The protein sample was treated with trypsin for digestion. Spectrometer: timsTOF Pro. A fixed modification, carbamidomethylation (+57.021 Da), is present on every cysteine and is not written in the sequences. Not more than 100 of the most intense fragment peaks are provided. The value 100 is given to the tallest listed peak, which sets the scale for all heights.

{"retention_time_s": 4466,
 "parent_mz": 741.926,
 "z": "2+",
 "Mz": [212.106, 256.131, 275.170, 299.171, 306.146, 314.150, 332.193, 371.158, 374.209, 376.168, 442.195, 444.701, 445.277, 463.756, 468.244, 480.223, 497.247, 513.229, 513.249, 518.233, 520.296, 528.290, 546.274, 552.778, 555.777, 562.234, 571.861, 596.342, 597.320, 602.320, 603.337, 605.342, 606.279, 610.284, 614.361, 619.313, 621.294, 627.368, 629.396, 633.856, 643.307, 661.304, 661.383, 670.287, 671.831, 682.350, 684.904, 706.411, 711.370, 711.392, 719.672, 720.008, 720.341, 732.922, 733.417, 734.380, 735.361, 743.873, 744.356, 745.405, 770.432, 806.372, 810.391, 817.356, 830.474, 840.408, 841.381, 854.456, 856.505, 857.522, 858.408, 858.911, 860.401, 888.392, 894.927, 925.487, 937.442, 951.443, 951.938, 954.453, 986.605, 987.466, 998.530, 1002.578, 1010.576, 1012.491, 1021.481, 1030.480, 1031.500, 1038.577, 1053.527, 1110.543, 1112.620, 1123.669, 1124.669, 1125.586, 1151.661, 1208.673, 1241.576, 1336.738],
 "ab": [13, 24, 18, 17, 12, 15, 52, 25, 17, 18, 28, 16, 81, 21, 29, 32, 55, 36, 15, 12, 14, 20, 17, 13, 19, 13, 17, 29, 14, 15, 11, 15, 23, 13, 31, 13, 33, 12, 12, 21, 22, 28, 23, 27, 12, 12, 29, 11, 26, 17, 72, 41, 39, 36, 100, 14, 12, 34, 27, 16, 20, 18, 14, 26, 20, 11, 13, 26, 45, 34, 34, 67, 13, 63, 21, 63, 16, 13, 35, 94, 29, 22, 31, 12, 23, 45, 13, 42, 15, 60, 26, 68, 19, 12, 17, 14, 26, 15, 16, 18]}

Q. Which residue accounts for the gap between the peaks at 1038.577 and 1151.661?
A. For a gap of 113.084, the match is leucine or isoleucine (L/I), with residue mass 113.084.

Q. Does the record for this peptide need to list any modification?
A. No, none to report.

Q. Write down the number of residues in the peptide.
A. 14 residues in total.

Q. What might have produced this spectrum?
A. NPERPFLAILGGAK [0.99]

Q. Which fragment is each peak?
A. 275.17 (y3) | 332.19 (y4) | 445.28 (y5) | 629.40 (y7) | 986.61 (y10) | 571.86 (y11²⁺) | 684.90 (y13²⁺) | 212.11 (b2) | 497.25 (b4) | 854.46 (b7) | 925.49 (b8) | 1038.58 (b9) | 1151.66 (b10) | 1208.67 (b11) | 1336.74 (b13) | 627.37 (y12-H2O²⁺) | 480.22 (b4-NH3) | 1010.58 (a9) | 1123.67 (a10) | 732.92 (parent-H2O²⁺) | 733.42 (parent-NH3²⁺) | 299.17 (int LGGA)

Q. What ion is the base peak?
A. The signal at m/z 733.417 is annotated parent-NH3²⁺: the whole peptide after loss of ammonia.

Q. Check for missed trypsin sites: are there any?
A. Zero.

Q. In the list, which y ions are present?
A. y3, y4, y5, y7, y10, y11 and y13.